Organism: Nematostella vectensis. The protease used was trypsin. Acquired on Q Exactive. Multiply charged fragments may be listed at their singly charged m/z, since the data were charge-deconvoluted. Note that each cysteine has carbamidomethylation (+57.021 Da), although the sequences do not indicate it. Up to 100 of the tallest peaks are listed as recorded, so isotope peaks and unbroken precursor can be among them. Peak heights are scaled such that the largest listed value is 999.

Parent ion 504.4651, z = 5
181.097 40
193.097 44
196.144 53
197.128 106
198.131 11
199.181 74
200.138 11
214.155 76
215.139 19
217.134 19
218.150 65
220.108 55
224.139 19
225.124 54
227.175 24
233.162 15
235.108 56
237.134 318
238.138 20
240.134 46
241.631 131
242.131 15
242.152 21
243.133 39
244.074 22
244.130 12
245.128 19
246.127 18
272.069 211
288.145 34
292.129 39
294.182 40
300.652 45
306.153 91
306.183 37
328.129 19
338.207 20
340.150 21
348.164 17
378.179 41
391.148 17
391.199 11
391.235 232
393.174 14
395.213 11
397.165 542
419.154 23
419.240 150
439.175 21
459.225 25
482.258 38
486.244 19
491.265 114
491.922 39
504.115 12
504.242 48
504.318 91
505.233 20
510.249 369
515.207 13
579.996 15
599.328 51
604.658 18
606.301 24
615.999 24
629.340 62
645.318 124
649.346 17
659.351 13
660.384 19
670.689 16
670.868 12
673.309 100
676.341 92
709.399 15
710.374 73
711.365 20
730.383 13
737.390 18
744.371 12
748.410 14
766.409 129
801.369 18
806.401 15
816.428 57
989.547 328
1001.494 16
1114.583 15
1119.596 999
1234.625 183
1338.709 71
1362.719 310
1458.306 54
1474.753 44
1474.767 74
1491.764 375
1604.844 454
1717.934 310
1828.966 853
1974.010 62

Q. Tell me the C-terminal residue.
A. Lysine (K).

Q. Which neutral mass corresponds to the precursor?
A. Take the m/z, subtract 1.00728, multiply what remains by 5, and you get 2517.289 Da.

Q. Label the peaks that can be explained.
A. {"199.181": "int(LL-CO)", "200.138": "y2-H2O", "214.155": "int(QL-CO)", "215.139": "int(LE-CO)", "218.150": "y2", "225.124": "int(LE-H2O)", "227.175": "int(LL)", "237.134": "b2", "238.138": "b2 M+1", "242.152": "int(QL)", "243.133": "int(LE)", "244.130": "int(KD)", "292.129": "int(YQ)", "378.179": "y3", "391.199": "int(KDF)", "397.165": "b3", "482.258": "a4", "491.265": "y4", "510.249": "b4", "615.999": "y15^3", "645.318": "a5", "673.309": "b5", "801.369": "b6", "816.428": "y7", "1119.596": "y9", "1234.625": "y10", "1362.719": "y11", "1491.764": "y12", "1604.844": "y13", "1717.934": "y14", "1828.966": "y15-NH3"}

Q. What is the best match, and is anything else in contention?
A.
  VHCLYQLLEKDFRPLDLCAK (almost certain)

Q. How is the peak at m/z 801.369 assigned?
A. Ion: b6. m/z: 801.369. Corresponds to the first 6 residues (VHCLYQ), charge 1+.

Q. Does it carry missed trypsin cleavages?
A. 1 (after K10).

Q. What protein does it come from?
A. Eukaryotic translation initiation factor 3 subunit A (v1g190699, A7SK48), residues 395 to 414.

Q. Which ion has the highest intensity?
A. m/z 1119.596 is assigned as y9, that is, the last 9 residues (FRPLDLCAK), charge 1+.